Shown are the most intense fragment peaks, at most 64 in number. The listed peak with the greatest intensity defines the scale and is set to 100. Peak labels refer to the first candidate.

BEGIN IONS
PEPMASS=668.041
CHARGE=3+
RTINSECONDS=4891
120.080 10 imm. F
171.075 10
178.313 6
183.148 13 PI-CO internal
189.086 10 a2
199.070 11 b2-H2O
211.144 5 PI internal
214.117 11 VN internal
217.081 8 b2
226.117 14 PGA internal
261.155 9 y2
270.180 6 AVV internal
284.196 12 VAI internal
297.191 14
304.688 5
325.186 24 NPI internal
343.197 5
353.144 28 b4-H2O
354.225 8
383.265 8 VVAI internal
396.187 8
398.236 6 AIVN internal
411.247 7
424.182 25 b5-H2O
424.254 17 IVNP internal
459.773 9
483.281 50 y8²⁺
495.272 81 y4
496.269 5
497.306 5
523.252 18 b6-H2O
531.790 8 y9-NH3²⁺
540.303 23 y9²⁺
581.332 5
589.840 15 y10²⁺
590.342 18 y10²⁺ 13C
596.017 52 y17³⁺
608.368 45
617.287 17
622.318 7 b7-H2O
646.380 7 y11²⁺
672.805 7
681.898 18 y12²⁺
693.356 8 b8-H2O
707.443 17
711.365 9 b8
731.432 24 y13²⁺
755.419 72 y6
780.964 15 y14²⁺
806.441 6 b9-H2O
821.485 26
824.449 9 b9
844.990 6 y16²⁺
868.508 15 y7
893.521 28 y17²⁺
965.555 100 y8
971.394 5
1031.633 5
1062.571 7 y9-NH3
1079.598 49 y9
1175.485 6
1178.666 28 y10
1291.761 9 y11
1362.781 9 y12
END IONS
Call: ESPGAVVAIVNPIFLPHNK
Confidence: near certain, 99%
PTMs: none
Formula: C93H148N24O25
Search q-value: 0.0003

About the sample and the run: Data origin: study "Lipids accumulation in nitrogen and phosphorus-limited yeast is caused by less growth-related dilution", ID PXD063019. Organisms in this study: Yarrowia lipolytica and Rhodotorula toruloides. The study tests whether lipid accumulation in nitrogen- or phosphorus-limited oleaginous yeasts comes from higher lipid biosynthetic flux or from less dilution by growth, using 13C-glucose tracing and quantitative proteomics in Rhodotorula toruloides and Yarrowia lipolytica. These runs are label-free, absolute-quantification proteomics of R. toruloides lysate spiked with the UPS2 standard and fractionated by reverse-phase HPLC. The sample: strain: IFO0880; material: cells; method: label-free data-dependent acquisition, Orbitrap Fusion Lumos. Cleavage enzyme: trypsin. Peptide fragmentation: HCD.